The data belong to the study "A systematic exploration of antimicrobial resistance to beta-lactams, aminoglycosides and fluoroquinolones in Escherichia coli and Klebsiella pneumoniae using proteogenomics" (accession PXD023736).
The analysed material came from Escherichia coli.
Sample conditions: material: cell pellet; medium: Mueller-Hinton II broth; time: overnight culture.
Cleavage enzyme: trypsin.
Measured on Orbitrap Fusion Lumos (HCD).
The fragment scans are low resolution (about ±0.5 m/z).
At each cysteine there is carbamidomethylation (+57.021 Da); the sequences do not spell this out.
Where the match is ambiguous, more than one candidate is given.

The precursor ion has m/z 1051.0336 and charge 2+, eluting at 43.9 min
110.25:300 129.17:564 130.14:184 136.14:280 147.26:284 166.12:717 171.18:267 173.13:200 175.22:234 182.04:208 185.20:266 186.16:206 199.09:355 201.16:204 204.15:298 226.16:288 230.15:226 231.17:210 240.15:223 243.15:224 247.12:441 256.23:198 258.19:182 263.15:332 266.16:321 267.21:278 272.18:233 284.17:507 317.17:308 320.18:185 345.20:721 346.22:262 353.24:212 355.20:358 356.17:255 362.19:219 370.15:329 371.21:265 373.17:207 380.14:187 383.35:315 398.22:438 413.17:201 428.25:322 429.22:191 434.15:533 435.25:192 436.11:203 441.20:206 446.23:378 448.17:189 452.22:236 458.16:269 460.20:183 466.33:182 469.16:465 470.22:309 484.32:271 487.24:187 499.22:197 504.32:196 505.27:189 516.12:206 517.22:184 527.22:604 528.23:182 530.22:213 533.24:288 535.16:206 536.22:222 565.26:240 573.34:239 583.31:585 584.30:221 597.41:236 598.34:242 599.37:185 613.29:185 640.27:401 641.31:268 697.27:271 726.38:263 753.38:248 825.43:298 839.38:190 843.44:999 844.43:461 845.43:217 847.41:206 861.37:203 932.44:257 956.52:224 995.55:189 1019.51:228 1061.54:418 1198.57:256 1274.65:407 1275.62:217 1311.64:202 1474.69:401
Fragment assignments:
Imm-H	110.25
y1-H2O	129.17
Imm-Y	136.14
y1	147.26
y2	204.15
b2	263.15
y3	317.17
b3	320.18
y4-H2O	428.25
b4	434.15
b4 isotope	435.25
y4	446.23
b5-NH3	516.12
b5	533.24
y5	583.31
y5 isotope	584.30
y7-H2O or y14-H2O 2+	825.43
y7	843.44
y7 isotope	844.43
y8	956.52
y10	1198.57
y11	1311.64
Proposed sequence: DM(+15.99)GNVEKIELLPYHELGK
Confidence in the match: secure, 99%
Elemental formula: C93H149N23O30S | Mass error: -1.7 ppm | Share of listed intensity explained: 27% | Cleavages seen: 13 of 17 | Taxon: Escherichia coli | Residues whose order the peaks leave open: D1-M2, E6-K7, E9-L10, P12-Y13